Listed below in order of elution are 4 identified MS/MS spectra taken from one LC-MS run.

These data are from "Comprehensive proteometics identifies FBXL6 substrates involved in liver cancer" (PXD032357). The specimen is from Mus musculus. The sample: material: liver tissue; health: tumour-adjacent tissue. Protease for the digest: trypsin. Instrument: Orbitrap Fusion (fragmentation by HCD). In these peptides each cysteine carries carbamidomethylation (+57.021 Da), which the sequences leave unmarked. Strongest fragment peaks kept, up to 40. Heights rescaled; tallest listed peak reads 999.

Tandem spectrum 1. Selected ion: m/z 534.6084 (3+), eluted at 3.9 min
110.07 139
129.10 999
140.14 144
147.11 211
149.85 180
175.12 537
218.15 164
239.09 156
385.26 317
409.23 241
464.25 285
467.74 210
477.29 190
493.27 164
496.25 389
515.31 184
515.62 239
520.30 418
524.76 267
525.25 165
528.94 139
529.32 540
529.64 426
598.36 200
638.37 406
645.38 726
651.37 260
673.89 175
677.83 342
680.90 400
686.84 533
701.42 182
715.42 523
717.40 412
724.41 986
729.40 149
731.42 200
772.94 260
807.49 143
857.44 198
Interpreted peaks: 175.12 = y1 +R, 385.26 = y3 +PI, 857.44 = y6 +DDK[+114.0429], 493.27 = y7 2+ +K, 686.84 = y10 2+ +EEE, 724.41 = y5-H2O, 677.83 = y10-H2O 2+, 528.94 = precursor-NH3 3+
Peptide: TKEEEKDDK[+114.0429]PIR
Est. probability: 85%
Other contenders: nothing close

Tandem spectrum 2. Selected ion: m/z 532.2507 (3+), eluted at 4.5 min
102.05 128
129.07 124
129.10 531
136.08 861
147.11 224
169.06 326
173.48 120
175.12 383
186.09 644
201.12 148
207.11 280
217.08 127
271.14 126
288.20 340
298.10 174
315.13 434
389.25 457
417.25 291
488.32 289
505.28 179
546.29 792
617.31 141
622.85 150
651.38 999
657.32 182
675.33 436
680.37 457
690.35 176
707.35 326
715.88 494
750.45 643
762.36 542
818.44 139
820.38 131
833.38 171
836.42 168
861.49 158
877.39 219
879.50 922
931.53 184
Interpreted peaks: 175.12 = y1 +R, 288.20 = y2 +I, 417.25 = y3 +E, 546.29 = y4 +E, 675.33 = y5 +E, 762.36 = y6 +S, 877.39 = y7 +D, 617.31 = b4, 833.38 = b6 +TD, 657.32 = y5-H2O, 102.05 = imm(E)
Peptide: KMK[+114.0429]DTDSEEEIR
Est. probability: 95%
Other contenders: nothing close

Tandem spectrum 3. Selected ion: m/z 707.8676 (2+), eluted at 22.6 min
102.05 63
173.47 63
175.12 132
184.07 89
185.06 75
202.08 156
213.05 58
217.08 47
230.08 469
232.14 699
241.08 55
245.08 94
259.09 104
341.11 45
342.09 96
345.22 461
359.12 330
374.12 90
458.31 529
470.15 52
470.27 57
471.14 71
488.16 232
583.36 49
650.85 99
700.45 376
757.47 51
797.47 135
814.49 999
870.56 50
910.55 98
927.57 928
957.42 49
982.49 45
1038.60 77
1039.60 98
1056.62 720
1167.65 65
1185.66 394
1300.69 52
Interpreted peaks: 175.12 = y1 +R, 232.14 = y2 +G, 345.22 = y3 +L, 458.31 = y4 +L, 700.45 = y5 +K[+114.0429], 814.49 = y6 +N, 927.57 = y7 +L, 1056.62 = y8 +E, 1185.66 = y9 +E, 1300.69 = y10 +D, 650.85 = y10 2+, 230.08 = b2 +ND, 359.12 = b3 +E, 488.16 = b4 +E, 957.42 = b7 +LNK[+114.0429], 797.47 = y6-NH3, 910.55 = y7-NH3, 1038.60 = y8-H2O, 1039.60 = y8-NH3, 1167.65 = y9-H2O, 213.05 = b2-NH3, 341.11 = b3-H2O, 342.09 = b3-NH3, 470.15 = b4-H2O, 471.14 = b4-NH3, 202.08 = a2, 217.08 = int(DE-CO), 241.08 = int(EE-H2O), 245.08 = int(DE), 259.09 = int(EE), 374.12 = int(DEE), 583.36 = int(LNK[+114.0429]L), 102.05 = imm(E)
Peptide: NDEELNK[+114.0429]LLGR
Est. probability: 99%
Other contenders: nothing close

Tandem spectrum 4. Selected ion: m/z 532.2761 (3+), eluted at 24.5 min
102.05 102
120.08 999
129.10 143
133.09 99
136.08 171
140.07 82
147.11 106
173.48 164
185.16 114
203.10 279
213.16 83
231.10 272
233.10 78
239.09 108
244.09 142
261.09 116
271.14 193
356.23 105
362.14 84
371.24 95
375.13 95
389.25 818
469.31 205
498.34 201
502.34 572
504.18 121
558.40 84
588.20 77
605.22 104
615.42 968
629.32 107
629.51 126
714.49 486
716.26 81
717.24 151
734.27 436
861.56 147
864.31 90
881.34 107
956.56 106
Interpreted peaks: 147.11 = y1 +K, 389.25 = y2 +K[+114.0429], 502.34 = y3 +I, 615.42 = y4 +L, 714.49 = y5 +V, 861.56 = y6 +F, 231.10 = b2 +TE, 362.14 = b3 +M, 605.22 = b5 +EN, 734.27 = b6 +E, 881.34 = b7 +F, 129.10 = y1-H2O, 371.24 = y2-H2O, 588.20 = b5-NH3, 716.26 = b6-H2O, 717.24 = b6-NH3, 864.31 = b7-NH3, 203.10 = a2, 185.16 = int(VL-CO), 213.16 = int(VL), 233.10 = int(EM-CO), 244.09 = int(EN), 261.09 = int(EM), 356.23 = int(IK[+114.0429]), 375.13 = int(MEN), 469.31 = int(LIK[+114.0429]), 504.18 = int(EMEN), 102.05 = imm(E), 120.08 = imm(F)
Peptide: TEMENEFVLIK[+114.0429]K
Est. probability: 99%
Other contenders: nothing close